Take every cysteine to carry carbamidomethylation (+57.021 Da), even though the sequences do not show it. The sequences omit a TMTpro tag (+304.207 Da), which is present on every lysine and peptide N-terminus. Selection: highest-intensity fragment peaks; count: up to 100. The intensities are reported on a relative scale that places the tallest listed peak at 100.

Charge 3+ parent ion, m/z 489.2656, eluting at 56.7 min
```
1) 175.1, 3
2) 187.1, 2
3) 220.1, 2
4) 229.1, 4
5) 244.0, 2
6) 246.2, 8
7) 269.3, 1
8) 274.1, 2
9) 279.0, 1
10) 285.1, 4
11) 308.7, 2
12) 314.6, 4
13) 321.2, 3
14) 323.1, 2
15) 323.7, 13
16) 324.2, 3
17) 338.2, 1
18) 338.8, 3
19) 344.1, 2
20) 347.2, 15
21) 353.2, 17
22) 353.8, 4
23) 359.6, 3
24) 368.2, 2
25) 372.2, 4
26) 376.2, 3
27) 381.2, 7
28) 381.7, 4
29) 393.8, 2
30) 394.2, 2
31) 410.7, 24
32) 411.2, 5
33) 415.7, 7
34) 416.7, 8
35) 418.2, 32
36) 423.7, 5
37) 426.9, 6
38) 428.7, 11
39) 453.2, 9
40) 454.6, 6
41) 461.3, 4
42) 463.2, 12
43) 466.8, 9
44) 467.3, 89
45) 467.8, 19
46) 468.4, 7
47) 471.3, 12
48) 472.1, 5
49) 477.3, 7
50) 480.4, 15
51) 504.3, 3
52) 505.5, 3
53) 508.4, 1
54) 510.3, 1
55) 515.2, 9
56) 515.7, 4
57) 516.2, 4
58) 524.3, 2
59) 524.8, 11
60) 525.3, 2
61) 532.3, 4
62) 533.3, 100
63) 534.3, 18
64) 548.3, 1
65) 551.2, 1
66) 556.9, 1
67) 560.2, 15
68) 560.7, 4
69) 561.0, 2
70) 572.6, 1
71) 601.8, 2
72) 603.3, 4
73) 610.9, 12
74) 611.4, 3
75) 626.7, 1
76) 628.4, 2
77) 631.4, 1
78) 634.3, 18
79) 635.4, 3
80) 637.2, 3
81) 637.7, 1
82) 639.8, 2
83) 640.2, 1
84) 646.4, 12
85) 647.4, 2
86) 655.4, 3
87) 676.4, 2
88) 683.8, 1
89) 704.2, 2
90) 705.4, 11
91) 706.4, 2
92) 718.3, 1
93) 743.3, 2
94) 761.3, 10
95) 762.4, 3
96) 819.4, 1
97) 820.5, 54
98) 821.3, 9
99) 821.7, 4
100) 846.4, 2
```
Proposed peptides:
- LSEADIDATAR, 99%
PTMs: only the fixed ones
Elemental formula: C55[13C]7H105N15[15N]2O23
Calculated monoisotopic mass: 1464.7745 Da
Error: +0.3 ppm
Matched intensity: 65%
Cleavages seen: 7 of 10
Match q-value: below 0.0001
Protein match: Signal recognition particle protein (ffh, A0ABY3WG47)
Protein positions: 22-32
Organism: Streptomyces formicae
Residues the ladder does not order: L1-E3, D7-A8
Marked peaks: y1 at 175.1, y2-NH3 at 229.1, y2 at 246.2, y6(2+) at 323.7, y3 at 347.2, b4(2+) at 353.2, y7(2+) at 381.2, b5(2+) at 410.7, y8(2+) at 416.7, y4 or b1 at 418.2, b6(2+) at 467.3, a2 at 477.3, y10(2+) or b7(2+) at 524.8, y5 at 533.3, y5 13C at 534.3, b8(2+) at 560.2, b9(2+) at 610.9, b3 at 634.3, b3 13C at 635.4, y6 or b10(2+) at 646.4, b4 at 705.4, b4 13C at 706.4, y7 at 761.3, y7 13C at 762.4, b5 at 820.5, b5 13C at 821.3

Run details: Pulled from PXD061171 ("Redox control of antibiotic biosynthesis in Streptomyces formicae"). Species sampled: Streptomyces formicae. Recorded for this sample: material: whole-cell biomass; medium: SFM agar; time: 5 days growth. Cleavage enzyme: trypsin. Acquisition: CID on Orbitrap Eclipse. Expect fragment mass errors of up to 0.5 m/z.